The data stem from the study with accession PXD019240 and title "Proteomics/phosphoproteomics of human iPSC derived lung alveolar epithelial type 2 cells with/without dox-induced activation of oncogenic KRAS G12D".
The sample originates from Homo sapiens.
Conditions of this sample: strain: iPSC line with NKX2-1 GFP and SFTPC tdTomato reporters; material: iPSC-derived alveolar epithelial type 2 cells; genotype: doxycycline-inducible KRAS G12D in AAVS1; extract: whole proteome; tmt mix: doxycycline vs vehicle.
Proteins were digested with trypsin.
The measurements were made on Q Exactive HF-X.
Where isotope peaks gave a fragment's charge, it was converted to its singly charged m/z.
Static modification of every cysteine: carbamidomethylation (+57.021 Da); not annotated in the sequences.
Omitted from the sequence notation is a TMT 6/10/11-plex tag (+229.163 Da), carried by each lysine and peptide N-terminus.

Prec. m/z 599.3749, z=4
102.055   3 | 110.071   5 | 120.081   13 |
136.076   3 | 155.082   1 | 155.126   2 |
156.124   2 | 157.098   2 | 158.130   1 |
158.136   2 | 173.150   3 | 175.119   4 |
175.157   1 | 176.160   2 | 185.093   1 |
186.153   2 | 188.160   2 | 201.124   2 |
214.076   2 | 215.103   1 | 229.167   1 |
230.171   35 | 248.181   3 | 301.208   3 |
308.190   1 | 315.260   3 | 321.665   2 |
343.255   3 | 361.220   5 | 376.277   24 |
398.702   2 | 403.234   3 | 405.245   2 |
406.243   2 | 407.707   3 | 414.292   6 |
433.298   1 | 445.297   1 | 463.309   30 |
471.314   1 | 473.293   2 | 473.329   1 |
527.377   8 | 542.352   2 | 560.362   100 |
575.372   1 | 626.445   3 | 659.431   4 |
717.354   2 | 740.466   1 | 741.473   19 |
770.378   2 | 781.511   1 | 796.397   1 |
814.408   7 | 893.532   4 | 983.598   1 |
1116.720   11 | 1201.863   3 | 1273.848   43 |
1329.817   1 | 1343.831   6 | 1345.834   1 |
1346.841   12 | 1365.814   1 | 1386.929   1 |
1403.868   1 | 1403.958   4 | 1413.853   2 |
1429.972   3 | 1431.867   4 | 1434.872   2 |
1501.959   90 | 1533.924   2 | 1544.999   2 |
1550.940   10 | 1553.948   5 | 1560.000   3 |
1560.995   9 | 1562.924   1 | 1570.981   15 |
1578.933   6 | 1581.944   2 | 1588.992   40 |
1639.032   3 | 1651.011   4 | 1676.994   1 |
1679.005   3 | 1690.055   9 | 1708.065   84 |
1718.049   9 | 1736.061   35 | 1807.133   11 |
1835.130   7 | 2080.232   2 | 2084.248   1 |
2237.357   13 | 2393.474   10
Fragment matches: 376.28 = y1, 463.31 = y2, 560.36 = y3, 659.43 = y4, 893.53 = y6, 343.26 = b1, 1273.85 = b5, 1386.93 = b6, 1501.96 = b7, 1588.99 = b8, 1736.06 = b9, 1835.13 = b10, 445.30 = y2-H2O, 542.35 = y3-H2O, 1570.98 = b8-H2O, 1718.05 = b9-H2O, 315.26 = a1, 1561.00 = a8, 1708.07 = a9, 1807.13 = a10, 157.10 = PS-CO internal, 185.09 = PS internal, 473.29 = KD internal, 120.08 = imm(F), 230.17 = cleaved tag
Likeliest peptide: ITKKDIDSFVPSK
How sure: almost certain
Error: -0.0 ppm
Intensity explained: 70%
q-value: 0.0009
Source protein: Dihydrolipoyllysine-residue acetyltransferase component of pyruvate dehydrogenase complex, mitochondrial (DLAT, P10515)
Protein's organism: Homo sapiens